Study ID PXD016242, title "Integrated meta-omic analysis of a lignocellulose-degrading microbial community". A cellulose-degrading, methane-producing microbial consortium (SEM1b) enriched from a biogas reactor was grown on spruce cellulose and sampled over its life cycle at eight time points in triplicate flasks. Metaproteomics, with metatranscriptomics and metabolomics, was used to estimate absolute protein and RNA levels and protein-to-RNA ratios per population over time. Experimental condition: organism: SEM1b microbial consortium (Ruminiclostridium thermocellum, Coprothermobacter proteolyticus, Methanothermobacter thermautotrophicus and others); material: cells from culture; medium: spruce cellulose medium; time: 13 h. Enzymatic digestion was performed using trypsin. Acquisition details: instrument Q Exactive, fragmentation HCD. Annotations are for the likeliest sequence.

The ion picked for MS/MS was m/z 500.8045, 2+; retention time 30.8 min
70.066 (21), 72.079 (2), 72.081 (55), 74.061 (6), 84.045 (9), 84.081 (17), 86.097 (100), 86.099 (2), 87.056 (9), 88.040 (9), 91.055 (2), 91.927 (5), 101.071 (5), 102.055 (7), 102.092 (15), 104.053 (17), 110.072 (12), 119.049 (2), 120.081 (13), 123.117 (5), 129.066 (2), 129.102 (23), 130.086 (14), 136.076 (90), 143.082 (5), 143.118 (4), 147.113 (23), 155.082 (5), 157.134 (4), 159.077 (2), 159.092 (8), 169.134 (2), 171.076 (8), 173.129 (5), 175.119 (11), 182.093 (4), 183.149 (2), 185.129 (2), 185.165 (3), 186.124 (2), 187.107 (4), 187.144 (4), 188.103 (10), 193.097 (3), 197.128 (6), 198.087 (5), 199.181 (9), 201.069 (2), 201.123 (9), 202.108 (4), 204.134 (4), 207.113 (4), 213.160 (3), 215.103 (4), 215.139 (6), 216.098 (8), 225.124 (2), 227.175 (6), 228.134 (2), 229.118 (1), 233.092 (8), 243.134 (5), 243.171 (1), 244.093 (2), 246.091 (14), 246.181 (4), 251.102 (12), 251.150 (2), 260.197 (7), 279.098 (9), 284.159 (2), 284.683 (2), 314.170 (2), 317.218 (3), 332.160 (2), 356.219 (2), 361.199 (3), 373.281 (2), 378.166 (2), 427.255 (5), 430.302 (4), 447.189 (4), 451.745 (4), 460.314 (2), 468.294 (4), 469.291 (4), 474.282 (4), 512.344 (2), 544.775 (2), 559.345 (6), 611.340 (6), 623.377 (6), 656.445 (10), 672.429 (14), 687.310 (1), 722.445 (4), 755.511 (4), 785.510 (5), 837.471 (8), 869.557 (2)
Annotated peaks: 147.113 -> y1 | 246.181 -> y2 | 317.218 -> y3 | 430.302 -> y4 | 559.345 -> y5 | 672.429 -> y6 | 785.510 -> y7 | 216.098 -> b2 | 129.102 -> y1-H2O | 130.086 -> y1-NH3 | 198.087 -> b2-H2O | 837.471 -> b8-NH3 | 87.056 -> a1 | 188.103 -> a2 | 314.170 -> int(ELA) | 356.219 -> int(LLE) | 427.255 -> int(LELA) | 72.081 -> V immonium | 74.061 -> T immonium | 84.045 -> E-H2O immonium | 84.081 -> K-NH3 immonium | 86.097 -> L/I immonium | 102.055 -> E immonium
Peptide matches: {"NTLLELAVK": "firm, 99%"}
PTMs: none | Monoisotopic mass: 999.5964 Da | Matched intensity: 42% | Measured neutral mass: 999.594 Da